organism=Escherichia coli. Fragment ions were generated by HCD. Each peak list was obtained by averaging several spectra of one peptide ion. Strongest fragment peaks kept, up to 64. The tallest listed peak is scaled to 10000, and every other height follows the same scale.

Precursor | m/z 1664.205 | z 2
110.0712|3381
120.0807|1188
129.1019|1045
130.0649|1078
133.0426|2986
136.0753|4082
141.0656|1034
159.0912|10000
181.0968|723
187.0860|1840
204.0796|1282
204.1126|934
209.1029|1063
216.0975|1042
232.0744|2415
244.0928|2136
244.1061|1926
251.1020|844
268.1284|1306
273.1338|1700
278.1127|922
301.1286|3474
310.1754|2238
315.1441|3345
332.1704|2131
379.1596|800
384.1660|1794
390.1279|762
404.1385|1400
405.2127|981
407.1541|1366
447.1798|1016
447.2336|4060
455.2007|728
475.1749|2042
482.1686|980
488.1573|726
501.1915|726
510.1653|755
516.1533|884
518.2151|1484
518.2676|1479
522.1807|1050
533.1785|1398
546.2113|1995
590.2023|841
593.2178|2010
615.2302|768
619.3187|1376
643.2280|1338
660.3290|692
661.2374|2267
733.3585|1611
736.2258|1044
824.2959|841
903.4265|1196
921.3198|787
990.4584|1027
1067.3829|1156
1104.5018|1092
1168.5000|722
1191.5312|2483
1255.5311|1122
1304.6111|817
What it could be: {"AGWC[Carbamidomethyl]ADYNEPTSFLN[Deamidated]TMLSNSSM[Oxidation]NTAHYK": 0.80, "AGWC[Carbamidomethyl]ADYN[Deamidated]EPTSFLNTMLSNSSM[Oxidation]NTAHYK": 0.05}
Taxon: Escherichia coli
Fragment annotation for the first candidate:
imm H: 110.0712
imm F: 120.0807
y1-H2O+: 129.1019
imm C(cam): 133.0426
imm Y: 136.0753
imm W: 159.0912
C[Carbamidomethyl]A-CO internal: 204.0796
AH internal: 209.1029
NT internal: 216.0975
C[Carbamidomethyl]A internal: 232.0744
NE internal: 244.0928
GW internal: 244.1061
HY-CO internal: 273.1338
YN internal: 278.1127
HY internal: 301.1286
y2+: 310.1754
b3+: 315.1441
GWC[Carbamidomethyl] internal: 404.1385
YNE internal: 407.1541
a4+: 447.1798
y3+: 447.2336
b4+: 475.1749
C[Carbamidomethyl]ADY internal: 510.1653
a5+: 518.2151
y4+: 518.2676
DYNE internal: 522.1807
WC[Carbamidomethyl]AD internal: 533.1785
b5+: 546.2113
y5+: 619.3187
b6-H2O+: 643.2280
b6+: 661.2374
y6+: 733.3585
b7+: 824.2959
y8-CH4SO+: 903.4265
b8-NH3+: 921.3198
y9-CH4SO+: 990.4584
b9+: 1067.3829
y10-CH4SO+: 1104.5018
y10+: 1168.5000
y11-CH4SO+: 1191.5312
y11+: 1255.5311
y12-CH4SO+: 1304.6111